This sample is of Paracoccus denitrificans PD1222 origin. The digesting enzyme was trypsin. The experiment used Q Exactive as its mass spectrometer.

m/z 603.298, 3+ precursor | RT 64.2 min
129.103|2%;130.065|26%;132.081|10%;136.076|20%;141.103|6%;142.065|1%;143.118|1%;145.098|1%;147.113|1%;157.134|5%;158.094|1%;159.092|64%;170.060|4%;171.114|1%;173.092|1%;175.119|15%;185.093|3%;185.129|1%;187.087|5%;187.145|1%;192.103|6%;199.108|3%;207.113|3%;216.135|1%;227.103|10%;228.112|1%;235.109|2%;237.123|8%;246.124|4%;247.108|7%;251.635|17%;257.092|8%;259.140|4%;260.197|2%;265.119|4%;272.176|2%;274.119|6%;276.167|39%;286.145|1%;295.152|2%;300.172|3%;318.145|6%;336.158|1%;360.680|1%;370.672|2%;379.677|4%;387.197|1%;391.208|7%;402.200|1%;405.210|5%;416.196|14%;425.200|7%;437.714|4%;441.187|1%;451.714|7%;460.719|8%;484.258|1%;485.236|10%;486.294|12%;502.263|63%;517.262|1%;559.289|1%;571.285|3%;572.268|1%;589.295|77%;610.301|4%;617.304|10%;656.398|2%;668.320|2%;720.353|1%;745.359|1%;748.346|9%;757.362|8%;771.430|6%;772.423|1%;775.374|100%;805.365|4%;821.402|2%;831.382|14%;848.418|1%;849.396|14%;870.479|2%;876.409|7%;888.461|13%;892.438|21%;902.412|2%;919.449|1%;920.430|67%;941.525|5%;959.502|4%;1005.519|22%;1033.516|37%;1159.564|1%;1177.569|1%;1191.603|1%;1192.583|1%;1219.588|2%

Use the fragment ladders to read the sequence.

The uncharged mass of the precursor at m/z 603.298 (3+) is 1806.872 Da.

y series read C-terminus first; origin at water plus a proton (19.018):
y1 175.119: +156.101 = R
y2 276.167: +101.048 = T
y3 405.210: +129.043 = E
y4 502.263: +97.053 = P
y5 589.295: +87.032 = S
y6 775.374: +186.079 = W
y7 888.461: +113.087 = L/I
y8 959.502: +71.041 = A
Remainder from the last y ion to MH+: 848.38 = unidentified residues

b ions read from the N-terminal end; the starting point is a proton (1.007):
b2 235.109: +234.102 = a mass that would fit A + Y, or F + S, or H + P
b3 391.208: +156.099 = R
b5 617.304: +226.096 = a mass that would fit E + P
b6 748.346: +131.042 = M
b7 849.396: +101.050 = T
b8 920.430: +71.034 = A
b9 1033.516: +113.086 = L/I
b10 1219.588: +186.072 = W

What the steps support is <234.102>R<226.096>MTALWSPETR; they leave the rest open. Each L may be isoleucine.

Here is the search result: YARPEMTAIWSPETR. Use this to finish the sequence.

- YA: calculated 234.100, observed 234.102
- PE: calculated 226.095, observed 226.096
Peptide mass: 1806.872 Da (calculated).

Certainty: almost certain
Assigned peaks: y6 at 775.374, y5 at 589.295, b8 at 920.430, immonium W at 159.092, y4 at 502.263, y2 at 276.167, b9 at 1033.516, a9 at 1005.519, a8 at 892.438, immonium Y at 136.076, y4++ at 251.635, y1 at 175.119, b7 at 849.396, b7-H2O++ at 416.196, b7-H2O at 831.382, y7 at 888.461, y4-NH3 at 485.236, internal PE at 227.103, b5 at 617.304, b6 at 748.346, y6-H2O at 757.362, b8++ at 460.719, b7++ at 425.200, b3 at 391.208, b8-H2O++ at 451.714, internal WS at 274.119, y3 at 405.210, internal AI-CO at 157.134, b10++ at 610.301, y6-NH3++ at 379.677, y8 at 959.502, y2-NH3 at 259.140, internal WS-CO at 246.124, internal IW at 300.172, a2 at 207.113, internal SP at 185.093, internal PE-CO at 199.108, y5-H2O at 571.285, internal IW-CO at 272.176, y5++ at 295.152, b10 at 1219.588, a7 at 821.402, b2 at 235.109, b8-H2O at 902.412, y1-NH3 at 158.094, internal AI at 185.129, y5-NH3 at 572.268, y5-H2O++ at 286.145, a10 at 1191.603, a6 at 720.353, internal TA-CO at 145.098, internal IWSP at 484.258, y3-H2O at 387.197, internal TA at 173.092, b9++ at 517.262